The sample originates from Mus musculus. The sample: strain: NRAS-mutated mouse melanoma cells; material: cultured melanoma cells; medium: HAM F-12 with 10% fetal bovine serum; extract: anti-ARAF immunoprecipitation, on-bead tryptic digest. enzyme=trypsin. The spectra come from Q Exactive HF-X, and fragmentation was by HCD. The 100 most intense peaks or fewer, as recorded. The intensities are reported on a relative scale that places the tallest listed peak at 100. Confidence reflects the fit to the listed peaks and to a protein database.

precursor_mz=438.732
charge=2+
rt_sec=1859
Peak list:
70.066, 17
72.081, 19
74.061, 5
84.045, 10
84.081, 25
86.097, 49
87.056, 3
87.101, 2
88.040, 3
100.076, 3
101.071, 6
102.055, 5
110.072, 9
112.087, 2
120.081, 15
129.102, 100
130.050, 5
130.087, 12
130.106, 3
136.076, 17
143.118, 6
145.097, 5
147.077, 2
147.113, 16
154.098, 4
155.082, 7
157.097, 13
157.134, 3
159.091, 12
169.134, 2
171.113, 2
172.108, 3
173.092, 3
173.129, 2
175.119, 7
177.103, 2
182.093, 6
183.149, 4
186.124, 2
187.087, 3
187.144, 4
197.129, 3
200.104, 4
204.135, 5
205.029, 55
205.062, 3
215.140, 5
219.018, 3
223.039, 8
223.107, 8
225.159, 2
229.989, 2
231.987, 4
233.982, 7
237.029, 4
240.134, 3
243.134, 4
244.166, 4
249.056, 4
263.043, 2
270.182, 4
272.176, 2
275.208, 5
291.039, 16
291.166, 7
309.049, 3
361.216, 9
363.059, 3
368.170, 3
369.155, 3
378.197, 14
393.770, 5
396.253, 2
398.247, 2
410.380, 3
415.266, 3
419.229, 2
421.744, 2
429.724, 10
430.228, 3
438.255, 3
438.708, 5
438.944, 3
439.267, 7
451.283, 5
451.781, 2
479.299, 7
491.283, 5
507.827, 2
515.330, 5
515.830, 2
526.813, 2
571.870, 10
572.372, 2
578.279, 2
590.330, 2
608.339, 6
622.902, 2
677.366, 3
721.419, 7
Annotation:
y1 +K	147.11
y2 +G	204.14
y3 +S	291.17
y4 +S	378.20
y5 +I	491.28
y6 +W	677.37
b2 +QA	200.10
y1-H2O	129.10
y1-NH3	130.09
y2-H2O	186.12
b2-H2O	182.09
b3-H2O	368.17
b3-NH3	369.16
a1	101.07
a2	172.11
precursor-H2O^2	429.72
Imm-Q-NH3	84.05
Imm-K-NH3	84.08
Imm-L/I	86.10
Imm-W	159.09
Imm-L/I 13C	87.10
y1-H2O 13C	130.11
precursor-H2O^2 13C	430.23
Interpretation: QAWISSGK, very high, 99%
Bonds covered: 6 of 7 | From protein: Copper homeostasis protein cutC homolog (Cutc, Q9D8X1) | Precursor neutral mass: 875.449 Da | Residues the ladder does not order: Q1-A2